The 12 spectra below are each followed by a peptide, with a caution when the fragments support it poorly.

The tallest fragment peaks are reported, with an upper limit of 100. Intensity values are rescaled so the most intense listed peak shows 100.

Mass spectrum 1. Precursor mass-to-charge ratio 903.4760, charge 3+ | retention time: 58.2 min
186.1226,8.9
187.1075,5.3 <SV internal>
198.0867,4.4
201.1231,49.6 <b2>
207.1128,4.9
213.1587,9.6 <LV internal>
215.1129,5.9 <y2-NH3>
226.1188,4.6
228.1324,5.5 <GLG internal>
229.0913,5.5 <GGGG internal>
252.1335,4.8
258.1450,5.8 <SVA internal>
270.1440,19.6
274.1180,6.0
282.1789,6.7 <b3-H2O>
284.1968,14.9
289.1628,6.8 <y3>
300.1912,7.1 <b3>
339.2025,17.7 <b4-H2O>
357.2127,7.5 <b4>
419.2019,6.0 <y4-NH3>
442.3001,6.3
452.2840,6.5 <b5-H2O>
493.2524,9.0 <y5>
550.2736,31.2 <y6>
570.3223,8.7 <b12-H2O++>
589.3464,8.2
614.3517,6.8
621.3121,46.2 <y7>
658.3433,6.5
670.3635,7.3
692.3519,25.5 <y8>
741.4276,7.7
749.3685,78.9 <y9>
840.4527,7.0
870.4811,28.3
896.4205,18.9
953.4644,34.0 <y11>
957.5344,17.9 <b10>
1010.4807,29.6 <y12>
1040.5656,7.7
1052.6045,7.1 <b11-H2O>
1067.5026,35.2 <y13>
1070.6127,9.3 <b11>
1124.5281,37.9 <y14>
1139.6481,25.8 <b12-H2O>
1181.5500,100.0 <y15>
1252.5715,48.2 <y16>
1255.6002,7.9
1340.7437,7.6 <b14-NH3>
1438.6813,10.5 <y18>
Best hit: SLVGLGGTK(+57.02)SISISVAGGGGGFGAAGGFGGR
Probability: 70%
Close rivals: other (prob. 30%)

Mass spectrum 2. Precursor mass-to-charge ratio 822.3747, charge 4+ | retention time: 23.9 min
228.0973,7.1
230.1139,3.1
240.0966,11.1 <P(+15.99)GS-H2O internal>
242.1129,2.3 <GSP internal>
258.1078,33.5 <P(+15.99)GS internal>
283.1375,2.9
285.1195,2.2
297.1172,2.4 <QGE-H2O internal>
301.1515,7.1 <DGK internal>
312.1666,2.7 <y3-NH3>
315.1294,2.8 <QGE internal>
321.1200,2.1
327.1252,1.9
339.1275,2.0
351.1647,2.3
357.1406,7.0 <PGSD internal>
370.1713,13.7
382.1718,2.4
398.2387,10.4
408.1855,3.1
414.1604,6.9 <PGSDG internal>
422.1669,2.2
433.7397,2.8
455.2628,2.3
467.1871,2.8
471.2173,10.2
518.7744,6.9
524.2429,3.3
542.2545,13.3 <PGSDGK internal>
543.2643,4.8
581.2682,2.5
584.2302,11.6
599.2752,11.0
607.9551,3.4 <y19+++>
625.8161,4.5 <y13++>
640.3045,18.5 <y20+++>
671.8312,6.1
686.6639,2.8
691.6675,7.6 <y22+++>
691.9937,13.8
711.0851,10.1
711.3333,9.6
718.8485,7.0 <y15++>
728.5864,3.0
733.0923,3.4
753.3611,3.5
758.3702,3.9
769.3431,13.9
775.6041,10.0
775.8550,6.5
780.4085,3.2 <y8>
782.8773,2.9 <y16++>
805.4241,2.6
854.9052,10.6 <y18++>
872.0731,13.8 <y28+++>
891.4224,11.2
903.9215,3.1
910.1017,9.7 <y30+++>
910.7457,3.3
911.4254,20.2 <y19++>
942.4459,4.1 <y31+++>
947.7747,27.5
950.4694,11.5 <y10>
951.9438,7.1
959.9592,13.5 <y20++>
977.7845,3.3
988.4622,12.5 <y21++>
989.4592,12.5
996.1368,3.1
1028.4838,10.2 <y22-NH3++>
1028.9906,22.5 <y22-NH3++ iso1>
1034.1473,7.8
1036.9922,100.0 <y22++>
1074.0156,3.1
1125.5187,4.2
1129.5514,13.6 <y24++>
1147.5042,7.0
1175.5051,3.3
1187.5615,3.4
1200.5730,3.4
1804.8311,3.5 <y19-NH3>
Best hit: GM(+15.99)P(+15.99)GSPGGPGSDGKPGPP(+15.99)GSQGESGRP(+15.99)GPP(+15.99)GPSGPR
Probability: 15%
Close rivals: GMP(+15.99)GSP(+15.99)GGPGSDGKPGPP(+15.99)GSQGESGRP(+15.99)GP(+15.99)PGPSGPR (prob. 10%); GMP(+15.99)GSPGGP(+15.99)GSDGKPGPP(+15.99)GSQGESGRP(+15.99)GP(+15.99)PGPSGPR (prob. 10%); other (prob. 65%)

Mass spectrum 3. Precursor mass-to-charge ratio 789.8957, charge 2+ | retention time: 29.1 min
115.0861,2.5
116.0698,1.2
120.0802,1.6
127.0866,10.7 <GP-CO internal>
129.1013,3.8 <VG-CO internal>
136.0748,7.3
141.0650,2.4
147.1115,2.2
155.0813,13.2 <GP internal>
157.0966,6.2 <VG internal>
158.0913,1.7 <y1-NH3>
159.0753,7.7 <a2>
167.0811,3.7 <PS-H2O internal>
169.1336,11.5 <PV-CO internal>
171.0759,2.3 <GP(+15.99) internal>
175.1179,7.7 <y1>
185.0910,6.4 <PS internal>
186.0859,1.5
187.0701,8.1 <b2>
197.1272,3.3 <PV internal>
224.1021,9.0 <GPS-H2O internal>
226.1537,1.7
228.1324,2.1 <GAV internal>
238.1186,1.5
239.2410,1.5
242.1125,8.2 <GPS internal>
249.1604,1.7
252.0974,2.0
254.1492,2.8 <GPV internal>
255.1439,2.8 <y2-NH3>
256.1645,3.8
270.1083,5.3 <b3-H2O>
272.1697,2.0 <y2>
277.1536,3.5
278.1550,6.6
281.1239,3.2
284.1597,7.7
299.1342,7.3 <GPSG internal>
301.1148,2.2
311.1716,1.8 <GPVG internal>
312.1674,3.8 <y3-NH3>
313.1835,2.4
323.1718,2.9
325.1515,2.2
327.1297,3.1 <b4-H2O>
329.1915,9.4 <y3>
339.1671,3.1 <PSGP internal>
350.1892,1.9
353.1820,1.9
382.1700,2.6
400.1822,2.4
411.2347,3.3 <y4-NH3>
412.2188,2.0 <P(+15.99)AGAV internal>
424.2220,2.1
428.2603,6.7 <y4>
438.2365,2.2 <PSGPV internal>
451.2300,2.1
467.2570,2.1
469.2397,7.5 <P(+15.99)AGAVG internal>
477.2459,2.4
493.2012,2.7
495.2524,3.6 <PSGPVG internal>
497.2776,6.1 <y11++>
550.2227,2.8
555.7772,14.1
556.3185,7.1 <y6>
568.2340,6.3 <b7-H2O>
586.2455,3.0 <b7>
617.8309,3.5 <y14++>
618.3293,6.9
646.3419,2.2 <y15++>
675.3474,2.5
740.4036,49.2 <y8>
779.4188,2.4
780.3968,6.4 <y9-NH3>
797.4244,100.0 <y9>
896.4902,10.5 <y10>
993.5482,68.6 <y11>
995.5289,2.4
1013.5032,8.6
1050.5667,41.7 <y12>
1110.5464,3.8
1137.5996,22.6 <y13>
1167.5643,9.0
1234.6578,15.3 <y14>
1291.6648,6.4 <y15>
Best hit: GETGPSGPVGP(+15.99)AGAVGPR
Probability: 75%
Close rivals: other (prob. 25%)

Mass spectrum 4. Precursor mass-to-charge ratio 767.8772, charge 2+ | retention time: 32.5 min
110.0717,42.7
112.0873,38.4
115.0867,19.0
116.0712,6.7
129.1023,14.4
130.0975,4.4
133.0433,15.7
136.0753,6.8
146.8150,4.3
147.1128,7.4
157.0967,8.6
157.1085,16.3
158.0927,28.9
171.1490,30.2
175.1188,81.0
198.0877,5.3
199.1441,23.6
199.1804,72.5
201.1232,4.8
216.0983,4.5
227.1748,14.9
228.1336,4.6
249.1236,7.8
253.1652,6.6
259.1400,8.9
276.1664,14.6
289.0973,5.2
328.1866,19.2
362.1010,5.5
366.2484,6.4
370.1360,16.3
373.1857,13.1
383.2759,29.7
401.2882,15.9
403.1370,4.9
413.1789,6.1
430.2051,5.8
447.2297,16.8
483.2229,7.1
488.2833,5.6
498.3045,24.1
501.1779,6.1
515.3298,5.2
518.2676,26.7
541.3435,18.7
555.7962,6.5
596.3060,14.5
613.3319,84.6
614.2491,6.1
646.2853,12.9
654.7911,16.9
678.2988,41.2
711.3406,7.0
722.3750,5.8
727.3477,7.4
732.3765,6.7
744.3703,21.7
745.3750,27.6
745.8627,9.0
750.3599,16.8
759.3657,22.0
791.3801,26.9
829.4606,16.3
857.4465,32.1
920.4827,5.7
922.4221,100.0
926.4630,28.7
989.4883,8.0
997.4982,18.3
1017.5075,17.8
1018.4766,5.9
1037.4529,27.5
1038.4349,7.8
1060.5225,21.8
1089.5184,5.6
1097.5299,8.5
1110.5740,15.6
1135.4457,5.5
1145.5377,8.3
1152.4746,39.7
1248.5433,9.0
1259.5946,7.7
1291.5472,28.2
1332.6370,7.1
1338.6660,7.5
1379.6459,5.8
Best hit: unknown

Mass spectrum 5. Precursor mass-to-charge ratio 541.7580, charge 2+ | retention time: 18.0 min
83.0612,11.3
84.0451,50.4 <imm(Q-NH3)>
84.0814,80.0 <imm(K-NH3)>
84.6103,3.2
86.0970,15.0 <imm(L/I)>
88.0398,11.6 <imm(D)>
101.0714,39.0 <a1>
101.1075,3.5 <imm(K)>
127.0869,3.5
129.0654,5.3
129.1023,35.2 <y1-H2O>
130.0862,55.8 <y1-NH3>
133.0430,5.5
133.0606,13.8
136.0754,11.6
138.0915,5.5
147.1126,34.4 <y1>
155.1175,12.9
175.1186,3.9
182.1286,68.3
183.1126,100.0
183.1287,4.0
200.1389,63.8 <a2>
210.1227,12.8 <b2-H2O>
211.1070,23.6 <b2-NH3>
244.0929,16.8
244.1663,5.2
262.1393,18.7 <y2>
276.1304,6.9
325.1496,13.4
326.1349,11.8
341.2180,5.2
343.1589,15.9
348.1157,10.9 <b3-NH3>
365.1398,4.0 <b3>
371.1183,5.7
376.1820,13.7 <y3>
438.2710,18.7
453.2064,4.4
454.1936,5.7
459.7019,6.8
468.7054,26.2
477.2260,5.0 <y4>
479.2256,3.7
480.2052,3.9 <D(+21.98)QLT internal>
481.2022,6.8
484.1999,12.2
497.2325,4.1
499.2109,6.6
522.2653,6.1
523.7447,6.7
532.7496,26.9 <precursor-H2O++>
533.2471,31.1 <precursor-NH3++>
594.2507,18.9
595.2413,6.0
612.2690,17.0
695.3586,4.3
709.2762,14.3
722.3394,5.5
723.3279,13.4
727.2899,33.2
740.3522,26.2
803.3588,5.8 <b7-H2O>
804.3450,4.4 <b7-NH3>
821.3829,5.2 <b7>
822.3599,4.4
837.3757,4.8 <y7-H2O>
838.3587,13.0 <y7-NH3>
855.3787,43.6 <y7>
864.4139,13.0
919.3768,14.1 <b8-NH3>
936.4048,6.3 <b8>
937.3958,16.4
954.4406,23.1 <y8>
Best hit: QVDQLTNDK, carrying a sodium ion in place of a proton (+21.982 Da) at an undetermined site
Probability: 90%
Protein: Vimentin (VIM, P08670)

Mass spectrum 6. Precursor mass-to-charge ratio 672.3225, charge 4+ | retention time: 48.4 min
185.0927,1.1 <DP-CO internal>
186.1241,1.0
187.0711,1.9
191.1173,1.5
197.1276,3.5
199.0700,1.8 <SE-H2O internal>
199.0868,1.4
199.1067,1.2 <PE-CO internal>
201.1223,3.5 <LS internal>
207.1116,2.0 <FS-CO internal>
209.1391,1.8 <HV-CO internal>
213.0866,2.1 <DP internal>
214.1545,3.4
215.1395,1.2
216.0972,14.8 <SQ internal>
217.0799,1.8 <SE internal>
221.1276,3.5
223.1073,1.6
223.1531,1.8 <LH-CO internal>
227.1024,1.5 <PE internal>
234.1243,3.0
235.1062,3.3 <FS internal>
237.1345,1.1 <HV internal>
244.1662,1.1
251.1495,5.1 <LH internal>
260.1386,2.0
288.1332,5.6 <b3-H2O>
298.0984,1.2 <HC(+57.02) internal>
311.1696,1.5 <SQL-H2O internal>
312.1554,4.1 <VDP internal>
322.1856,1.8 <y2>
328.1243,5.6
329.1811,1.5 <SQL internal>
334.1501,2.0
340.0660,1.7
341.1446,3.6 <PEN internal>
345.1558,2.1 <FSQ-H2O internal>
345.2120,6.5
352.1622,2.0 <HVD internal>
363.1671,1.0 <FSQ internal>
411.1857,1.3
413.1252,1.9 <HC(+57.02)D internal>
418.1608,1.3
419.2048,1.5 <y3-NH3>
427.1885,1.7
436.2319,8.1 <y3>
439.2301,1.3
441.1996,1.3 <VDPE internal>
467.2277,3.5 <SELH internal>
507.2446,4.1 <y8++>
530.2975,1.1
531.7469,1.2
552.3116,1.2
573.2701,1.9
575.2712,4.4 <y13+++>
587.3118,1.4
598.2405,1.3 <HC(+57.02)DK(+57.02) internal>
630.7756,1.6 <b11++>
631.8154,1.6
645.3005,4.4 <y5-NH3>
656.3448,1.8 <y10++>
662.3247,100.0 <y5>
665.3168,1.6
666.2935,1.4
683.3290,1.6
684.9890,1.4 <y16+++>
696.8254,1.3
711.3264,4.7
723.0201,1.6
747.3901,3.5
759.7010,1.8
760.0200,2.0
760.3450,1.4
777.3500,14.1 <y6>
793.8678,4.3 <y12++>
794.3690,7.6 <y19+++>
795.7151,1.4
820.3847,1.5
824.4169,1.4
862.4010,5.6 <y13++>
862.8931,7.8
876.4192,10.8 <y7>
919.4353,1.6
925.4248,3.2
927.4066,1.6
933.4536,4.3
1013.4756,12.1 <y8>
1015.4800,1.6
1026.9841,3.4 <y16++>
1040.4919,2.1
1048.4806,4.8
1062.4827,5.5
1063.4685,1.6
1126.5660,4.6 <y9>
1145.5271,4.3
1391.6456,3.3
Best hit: GTFSQLSELHC(+57.02)DK(+57.02)LHVDPENFR
Probability: 75%
Close rivals: other (prob. 25%)

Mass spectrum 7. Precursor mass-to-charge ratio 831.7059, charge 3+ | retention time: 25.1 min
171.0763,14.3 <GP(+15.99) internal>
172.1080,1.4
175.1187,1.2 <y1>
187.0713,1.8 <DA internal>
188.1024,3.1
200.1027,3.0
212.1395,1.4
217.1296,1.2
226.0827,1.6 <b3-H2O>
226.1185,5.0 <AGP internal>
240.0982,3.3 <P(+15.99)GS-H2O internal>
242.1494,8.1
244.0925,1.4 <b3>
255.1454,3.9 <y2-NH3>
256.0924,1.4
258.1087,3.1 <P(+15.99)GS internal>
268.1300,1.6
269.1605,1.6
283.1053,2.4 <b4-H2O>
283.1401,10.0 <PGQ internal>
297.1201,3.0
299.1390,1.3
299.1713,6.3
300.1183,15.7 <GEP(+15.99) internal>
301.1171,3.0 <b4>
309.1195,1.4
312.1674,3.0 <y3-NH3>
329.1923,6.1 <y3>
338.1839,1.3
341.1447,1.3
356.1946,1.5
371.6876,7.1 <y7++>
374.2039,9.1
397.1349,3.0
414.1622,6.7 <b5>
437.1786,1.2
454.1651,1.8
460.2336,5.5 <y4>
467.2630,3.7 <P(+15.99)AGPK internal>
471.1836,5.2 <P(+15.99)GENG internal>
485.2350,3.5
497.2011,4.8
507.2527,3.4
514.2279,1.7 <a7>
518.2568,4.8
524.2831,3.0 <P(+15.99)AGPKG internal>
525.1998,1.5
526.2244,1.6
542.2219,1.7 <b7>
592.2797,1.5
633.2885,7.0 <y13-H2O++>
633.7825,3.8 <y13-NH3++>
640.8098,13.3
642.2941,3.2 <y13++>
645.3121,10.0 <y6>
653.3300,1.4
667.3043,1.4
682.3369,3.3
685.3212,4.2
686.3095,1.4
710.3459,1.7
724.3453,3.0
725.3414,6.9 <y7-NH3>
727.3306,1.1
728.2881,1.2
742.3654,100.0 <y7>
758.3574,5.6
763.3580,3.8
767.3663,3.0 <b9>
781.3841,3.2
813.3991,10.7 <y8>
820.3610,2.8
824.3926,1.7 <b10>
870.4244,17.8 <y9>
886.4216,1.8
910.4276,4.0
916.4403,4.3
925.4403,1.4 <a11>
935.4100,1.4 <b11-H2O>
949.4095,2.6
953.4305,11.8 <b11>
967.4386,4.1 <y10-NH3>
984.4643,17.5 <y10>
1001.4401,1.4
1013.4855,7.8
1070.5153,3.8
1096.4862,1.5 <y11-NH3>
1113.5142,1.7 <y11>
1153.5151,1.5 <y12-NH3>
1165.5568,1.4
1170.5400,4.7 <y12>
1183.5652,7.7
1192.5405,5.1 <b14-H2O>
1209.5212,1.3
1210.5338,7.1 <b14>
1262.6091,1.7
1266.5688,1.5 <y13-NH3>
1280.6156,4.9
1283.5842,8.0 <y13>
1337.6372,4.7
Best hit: GDAGP(+15.99)AGPKGEP(+15.99)GSP(+15.99)GENGAPGQMGPR
Probability: 65%
Close rivals: GDAGPAGP(+15.99)KGEP(+15.99)GSP(+15.99)GENGAPGQMGPR (prob. 5%); other (prob. 30%)

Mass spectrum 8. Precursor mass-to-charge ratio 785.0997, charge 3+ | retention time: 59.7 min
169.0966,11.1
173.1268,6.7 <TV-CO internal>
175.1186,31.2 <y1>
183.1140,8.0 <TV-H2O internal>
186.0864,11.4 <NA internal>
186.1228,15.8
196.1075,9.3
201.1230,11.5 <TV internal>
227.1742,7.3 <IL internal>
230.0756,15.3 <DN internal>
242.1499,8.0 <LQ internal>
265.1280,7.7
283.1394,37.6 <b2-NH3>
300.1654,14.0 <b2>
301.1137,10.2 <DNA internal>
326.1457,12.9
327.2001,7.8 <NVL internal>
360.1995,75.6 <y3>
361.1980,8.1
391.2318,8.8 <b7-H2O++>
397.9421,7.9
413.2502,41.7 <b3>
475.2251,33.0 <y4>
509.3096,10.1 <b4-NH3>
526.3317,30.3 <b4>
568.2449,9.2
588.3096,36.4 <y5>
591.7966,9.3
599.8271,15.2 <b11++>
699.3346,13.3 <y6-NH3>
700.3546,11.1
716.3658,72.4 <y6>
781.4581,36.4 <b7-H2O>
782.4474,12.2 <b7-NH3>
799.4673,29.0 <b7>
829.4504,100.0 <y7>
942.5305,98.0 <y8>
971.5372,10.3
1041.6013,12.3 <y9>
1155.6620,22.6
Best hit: (+57.02)-NKILTATVDNANVLLQIDNAR
Probability: 50%
Close rivals: NK(+57.02)ILTATVDNANVLLQIDNAR (prob. 25%); other (prob. 25%)

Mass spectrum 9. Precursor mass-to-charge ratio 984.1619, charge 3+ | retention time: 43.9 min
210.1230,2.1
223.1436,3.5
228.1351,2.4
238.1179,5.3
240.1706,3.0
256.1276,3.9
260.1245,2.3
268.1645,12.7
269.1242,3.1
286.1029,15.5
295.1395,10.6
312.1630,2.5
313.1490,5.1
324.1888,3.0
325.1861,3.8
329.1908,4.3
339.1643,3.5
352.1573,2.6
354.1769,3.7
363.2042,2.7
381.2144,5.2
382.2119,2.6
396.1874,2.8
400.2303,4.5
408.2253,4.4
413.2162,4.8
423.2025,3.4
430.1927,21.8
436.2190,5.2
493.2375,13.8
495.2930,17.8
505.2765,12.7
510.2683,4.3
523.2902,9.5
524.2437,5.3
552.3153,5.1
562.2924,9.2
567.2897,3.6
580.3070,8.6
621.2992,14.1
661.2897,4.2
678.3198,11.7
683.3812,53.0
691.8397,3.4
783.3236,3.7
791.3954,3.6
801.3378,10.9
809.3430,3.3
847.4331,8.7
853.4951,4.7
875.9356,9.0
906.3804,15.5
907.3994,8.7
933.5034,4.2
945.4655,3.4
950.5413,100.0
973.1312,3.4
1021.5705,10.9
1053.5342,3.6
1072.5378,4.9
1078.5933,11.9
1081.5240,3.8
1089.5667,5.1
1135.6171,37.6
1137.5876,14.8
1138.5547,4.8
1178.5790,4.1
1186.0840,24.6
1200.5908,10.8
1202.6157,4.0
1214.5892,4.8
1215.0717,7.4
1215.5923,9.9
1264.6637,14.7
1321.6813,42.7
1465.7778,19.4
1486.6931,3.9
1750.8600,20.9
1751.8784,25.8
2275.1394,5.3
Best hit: not identified

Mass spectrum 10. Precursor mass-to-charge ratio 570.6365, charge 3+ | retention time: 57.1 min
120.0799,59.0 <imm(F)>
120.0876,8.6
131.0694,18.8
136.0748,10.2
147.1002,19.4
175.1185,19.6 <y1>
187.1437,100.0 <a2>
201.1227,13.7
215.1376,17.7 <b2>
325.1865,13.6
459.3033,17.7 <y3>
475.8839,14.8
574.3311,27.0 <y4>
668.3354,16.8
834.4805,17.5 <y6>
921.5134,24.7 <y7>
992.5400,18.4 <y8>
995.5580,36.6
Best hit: TLNNQFASFIDK(+57.02)VR
Probability: 75%
Close rivals: other (prob. 25%)

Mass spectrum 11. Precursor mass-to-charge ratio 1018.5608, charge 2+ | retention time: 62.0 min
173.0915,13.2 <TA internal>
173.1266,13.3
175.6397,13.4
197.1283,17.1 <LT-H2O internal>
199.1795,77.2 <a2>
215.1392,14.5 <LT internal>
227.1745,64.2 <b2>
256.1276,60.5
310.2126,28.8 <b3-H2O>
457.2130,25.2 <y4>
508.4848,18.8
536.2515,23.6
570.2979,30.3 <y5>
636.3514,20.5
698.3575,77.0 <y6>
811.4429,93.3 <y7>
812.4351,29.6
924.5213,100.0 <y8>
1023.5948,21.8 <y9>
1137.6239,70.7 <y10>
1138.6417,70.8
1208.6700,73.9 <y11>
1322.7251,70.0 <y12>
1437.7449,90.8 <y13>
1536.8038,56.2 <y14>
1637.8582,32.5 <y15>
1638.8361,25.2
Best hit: ILTATVDNANVLLQID(-18.01)NAR
Probability: 85%
Close rivals: other (prob. 15%)
Modifications: dehydration on D16 | Mass error: +0.4 ppm | Protein: Keratin, type I cytoskeletal 14 (KRT14, P02533)

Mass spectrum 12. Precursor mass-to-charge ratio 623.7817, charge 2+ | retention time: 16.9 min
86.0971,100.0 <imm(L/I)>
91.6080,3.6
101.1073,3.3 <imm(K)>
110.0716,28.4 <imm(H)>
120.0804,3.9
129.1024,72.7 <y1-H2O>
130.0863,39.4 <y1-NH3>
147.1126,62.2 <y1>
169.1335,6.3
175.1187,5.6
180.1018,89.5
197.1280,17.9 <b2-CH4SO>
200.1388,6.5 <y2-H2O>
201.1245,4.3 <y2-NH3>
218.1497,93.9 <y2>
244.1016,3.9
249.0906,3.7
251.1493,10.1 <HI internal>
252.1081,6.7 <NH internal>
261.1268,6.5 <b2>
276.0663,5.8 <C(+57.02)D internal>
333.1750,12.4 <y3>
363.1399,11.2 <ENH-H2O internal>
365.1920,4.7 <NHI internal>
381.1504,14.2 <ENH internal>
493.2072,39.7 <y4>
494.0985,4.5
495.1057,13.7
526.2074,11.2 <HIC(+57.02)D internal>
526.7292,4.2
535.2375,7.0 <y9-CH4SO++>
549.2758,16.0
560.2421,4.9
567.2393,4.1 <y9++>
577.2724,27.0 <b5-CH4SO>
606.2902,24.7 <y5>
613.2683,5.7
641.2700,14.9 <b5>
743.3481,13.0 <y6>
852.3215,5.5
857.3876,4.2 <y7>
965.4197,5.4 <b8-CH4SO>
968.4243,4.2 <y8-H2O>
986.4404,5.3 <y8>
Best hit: IM(+15.99)ENHIC(+57.02)DAK
Probability: 99%
Modifications: oxidation on M2 and carbamidomethylation on C7 | Mass error: +0.5 ppm | Peptide ends: one end was not made by the enzyme

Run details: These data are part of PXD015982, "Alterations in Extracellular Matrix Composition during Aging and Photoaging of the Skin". The origin of the sample is Homo sapiens. Cryo-milled skin was extracted step-wise into a cellular fraction (NaCl/CHAPS), a soluble ECM fraction (chaotrope) and an insoluble ECM fraction (CNBr digest). Each fraction was digested by FASP with trypsin and analysed by nanoLC C18 120-min gradient on an LTQ Orbitrap Velos with top-20 CID. The digestion used trypsin. Recorded on LTQ Orbitrap Velos.